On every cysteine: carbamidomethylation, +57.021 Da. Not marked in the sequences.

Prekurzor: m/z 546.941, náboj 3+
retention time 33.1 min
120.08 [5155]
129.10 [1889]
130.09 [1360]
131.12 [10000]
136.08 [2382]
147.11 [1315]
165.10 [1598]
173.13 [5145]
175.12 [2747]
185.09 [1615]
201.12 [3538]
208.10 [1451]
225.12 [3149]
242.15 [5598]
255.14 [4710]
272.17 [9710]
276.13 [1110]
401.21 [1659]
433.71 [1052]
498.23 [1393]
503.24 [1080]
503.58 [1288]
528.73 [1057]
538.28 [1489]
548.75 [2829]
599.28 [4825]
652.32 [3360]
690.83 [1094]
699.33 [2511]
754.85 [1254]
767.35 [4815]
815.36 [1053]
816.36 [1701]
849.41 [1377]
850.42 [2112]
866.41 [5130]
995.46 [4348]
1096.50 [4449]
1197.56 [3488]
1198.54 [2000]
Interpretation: no confident match
Observed mass: 1637.801 Da

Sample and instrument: Protease for the digest: trypsin. Recorded on Q Exactive HF.